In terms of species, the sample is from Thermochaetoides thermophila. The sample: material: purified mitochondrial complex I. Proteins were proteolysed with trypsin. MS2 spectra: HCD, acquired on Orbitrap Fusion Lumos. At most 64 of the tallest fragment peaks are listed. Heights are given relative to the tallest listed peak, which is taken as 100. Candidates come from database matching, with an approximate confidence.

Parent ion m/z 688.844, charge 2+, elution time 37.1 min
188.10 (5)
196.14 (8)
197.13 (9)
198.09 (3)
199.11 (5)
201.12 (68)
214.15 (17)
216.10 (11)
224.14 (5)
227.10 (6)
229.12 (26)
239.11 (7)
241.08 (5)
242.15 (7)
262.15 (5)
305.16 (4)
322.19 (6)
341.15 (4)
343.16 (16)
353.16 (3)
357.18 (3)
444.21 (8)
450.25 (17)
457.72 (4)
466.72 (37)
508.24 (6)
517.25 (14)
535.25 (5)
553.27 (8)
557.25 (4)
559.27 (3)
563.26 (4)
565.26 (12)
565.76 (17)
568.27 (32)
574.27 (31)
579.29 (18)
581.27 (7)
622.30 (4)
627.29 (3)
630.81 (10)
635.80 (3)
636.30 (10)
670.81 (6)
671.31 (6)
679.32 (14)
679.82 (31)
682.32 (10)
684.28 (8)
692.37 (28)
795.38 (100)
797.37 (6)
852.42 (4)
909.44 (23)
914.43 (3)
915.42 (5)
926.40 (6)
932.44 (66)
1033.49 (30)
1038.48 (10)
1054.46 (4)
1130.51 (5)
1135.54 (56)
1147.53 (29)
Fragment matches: [(214.15, "a2"), (224.14, "b2-H2O"), (242.15, "b2"), (262.15, "y2"), (341.15, "internal PEGG"), (357.18, "internal EGGL"), (508.24, "b5-NH3"), (535.25, "y5"), (559.27, "y11-H2O++"), (565.26, "b6-NH3"), (568.27, "y11++"), (682.32, "y6"), (852.42, "y8"), (909.44, "y9"), (1038.48, "y10"), (1135.54, "y11")]
Best candidate: QLPEGGLFSGESR [almost certain, 99%]
Mods: none; Chemical formula: C59H93N17O21; Theoretical neutral mass: 1375.6732 Da; Taxon: Chaetomium thermophilum; Measured neutral mass: 1375.673 Da